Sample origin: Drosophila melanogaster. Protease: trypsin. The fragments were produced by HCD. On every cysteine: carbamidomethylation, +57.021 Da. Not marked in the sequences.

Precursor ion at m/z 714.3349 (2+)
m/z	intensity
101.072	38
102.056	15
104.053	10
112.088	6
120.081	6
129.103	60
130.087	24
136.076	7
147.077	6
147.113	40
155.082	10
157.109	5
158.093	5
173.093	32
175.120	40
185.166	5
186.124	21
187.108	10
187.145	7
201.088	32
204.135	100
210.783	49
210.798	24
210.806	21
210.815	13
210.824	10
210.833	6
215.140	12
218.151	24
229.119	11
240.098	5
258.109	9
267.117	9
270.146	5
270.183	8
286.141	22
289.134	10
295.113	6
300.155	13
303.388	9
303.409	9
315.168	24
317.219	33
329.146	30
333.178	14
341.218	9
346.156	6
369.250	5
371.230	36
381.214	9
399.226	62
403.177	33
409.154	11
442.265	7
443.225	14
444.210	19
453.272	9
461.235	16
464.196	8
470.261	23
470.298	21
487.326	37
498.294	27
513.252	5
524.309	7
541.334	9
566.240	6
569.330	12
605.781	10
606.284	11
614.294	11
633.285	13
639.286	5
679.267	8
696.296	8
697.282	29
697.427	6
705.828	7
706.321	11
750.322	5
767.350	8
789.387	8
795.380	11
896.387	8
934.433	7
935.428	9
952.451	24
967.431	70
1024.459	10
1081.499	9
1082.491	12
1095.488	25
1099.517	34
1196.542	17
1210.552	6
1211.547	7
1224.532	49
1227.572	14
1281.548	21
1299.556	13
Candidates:
- AEQFYRGDQEGK: 99%
PTMs: none; Formula: C61H90N18O22; Calculated mass: 1426.6477 Da; Matched intensity: 51%; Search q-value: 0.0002; Source protein: 2-oxoglutarate dehydrogenase, mitochondrial (Ogdh1, A8JNU6); Measured neutral mass: 1426.655 Da; Stretches of unproven order: A1-E2, G7-D8
Peak labels: {"101.07": "imm(Q)", "102.06": "imm(E)", "112.09": "imm(R-NH3)", "120.08": "imm(F)", "129.10": "y1-H2O", "130.09": "y1-NH3", "136.08": "imm(Y)", "147.11": "y1", "173.09": "a2", "186.12": "y2-H2O", "187.11": "y2-NH3", "201.09": "b2", "204.14": "y2", "240.10": "int. EQ-H2O", "258.11": "int. EQ", "315.17": "y3-H2O", "329.15": "b3", "333.18": "y3", "443.23": "y4-H2O", "444.21": "y4-NH3", "461.24": "y4", "605.78": "y10-NH3++", "606.28": "y10-NH3++ isotope", "614.29": "y10++", "633.29": "y6", "789.39": "y7", "795.38": "b6", "934.43": "y8-H2O", "935.43": "y8-NH3", "952.45": "y8", "967.43": "b8", "1081.50": "y9-H2O", "1082.49": "y9-NH3", "1095.49": "b9", "1099.52": "y9", "1196.54": "a10", "1210.55": "y10-NH3", "1211.55": "y10-NH3 isotope", "1224.53": "b10", "1227.57": "y10", "1281.55": "b11"}